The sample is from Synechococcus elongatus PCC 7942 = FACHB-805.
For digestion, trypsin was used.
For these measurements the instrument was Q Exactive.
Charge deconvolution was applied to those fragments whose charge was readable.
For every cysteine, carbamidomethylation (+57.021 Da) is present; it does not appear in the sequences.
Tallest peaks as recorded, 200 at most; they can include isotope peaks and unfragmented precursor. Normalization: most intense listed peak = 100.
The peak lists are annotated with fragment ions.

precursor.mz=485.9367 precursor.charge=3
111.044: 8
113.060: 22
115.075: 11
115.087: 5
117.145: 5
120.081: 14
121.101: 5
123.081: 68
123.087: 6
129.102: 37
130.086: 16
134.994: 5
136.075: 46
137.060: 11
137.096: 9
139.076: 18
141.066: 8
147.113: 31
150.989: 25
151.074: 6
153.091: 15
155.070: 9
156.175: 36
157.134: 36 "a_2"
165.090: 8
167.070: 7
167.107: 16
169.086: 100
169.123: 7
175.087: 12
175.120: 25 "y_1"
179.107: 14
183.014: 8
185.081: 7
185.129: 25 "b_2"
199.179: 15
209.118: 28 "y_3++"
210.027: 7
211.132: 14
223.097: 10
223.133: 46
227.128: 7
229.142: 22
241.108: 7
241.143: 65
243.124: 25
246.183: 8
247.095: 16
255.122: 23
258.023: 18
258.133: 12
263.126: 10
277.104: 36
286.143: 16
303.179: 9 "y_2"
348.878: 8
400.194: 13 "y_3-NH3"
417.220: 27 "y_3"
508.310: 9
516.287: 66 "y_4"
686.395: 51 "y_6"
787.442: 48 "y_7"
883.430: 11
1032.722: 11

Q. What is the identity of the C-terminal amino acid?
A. It is arginine (R).

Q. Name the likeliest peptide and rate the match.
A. LAAADNLTGLVNQR - 0.99